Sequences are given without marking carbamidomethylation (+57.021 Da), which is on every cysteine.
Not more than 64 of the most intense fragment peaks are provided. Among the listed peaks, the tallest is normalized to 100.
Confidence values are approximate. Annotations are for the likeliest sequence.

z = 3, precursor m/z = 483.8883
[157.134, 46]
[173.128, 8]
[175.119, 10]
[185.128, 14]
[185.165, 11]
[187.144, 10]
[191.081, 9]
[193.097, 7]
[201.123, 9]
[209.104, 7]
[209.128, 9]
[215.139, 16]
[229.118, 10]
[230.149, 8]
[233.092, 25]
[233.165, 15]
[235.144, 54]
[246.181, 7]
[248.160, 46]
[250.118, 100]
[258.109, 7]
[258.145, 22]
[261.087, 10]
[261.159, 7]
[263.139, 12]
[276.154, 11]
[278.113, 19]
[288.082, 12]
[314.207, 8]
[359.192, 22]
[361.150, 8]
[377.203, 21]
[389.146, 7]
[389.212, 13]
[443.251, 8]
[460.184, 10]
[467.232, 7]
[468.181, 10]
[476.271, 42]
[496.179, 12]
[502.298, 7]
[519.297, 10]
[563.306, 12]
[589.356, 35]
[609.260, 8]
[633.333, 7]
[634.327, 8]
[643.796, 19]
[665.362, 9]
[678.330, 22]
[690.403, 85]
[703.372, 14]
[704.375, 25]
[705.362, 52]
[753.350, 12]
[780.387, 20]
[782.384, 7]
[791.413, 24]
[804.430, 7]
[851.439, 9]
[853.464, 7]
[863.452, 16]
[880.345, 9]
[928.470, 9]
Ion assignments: 276.154 y2 +EK, 476.271 y4 +SL, 563.306 y5 +S, 678.330 y6 +D, 791.413 y7 +L, 928.470 y8 +H, 643.796 y12^2+, 258.145 y2-H2O, 193.097 a2
Putative peptide: YGDDAHLDSSLEK
Confidence in the match: probable
PTMs: none
Cleavages seen: 7 of 12
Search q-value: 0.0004
Precursor neutral mass: 1448.643 Da
Residues the ladder does not order: G2-A5, S10-L11, E12-K13

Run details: Proteolysis was carried out with trypsin. Instrument of acquisition: Q Exactive.